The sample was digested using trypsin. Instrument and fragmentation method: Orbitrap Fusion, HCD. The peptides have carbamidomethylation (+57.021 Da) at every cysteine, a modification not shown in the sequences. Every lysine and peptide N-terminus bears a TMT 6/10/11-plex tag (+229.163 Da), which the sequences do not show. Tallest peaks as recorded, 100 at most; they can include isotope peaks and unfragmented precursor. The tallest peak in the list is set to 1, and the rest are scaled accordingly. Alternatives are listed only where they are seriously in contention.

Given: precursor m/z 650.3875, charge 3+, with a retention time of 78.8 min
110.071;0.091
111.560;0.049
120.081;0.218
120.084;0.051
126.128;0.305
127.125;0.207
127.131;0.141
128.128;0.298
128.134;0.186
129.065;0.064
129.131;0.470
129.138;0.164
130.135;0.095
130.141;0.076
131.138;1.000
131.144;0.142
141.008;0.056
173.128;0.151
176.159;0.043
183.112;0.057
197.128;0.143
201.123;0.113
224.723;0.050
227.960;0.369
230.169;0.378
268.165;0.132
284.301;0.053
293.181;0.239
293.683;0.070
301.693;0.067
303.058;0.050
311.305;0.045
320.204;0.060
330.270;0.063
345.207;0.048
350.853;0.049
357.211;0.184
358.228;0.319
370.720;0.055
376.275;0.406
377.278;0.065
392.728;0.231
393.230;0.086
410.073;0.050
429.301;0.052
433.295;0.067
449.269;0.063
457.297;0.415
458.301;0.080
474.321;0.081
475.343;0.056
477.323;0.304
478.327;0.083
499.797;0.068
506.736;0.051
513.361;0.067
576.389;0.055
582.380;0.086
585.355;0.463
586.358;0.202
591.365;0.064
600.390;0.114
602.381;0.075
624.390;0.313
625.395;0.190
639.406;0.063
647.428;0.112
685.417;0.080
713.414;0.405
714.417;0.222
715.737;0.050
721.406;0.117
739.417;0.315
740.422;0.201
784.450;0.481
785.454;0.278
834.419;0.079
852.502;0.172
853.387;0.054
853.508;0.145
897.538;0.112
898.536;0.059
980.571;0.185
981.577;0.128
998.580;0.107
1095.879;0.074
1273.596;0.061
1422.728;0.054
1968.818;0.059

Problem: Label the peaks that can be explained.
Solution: 376.275 is y1, 477.323 is y2, 624.390 is y3, 739.417 is y4, 852.502 is y5, 358.228 is b1, 457.297 is b2, 585.355 is b3, 713.414 is b4, 784.450 is b5, 897.538 is b6, 998.580 is b7, 721.406 is y4-H2O, 980.571 is b7-H2O, 429.301 is a2, 685.417 is a4, 173.128 is internal TV-CO, 183.112 is internal TV-H2O, 201.123 is internal TV, 120.081 is immonium F, 230.169 is tag ion, 126.128 is tag reporter, 127.125 is tag reporter, 127.131 is tag reporter, 128.128 is tag reporter, 128.134 is tag reporter, 129.131 is tag reporter, 129.138 is tag reporter, 130.135 is tag reporter, 130.141 is tag reporter, 131.138 is tag reporter, 131.144 is tag reporter, 377.278 is y1+i, 458.301 is b2+i, 478.327 is y2+i, 586.358 is b3+i, 625.395 is y3+i, 714.417 is b4+i, 740.422 is y4+i, 785.454 is b5+i, 853.508 is y5+i, 898.536 is b6+i, 981.577 is b7-H2O+i

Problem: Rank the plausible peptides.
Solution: QVQQALTVIDFTK [99%]

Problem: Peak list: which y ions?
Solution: y1, y2, y3, y4 and y5.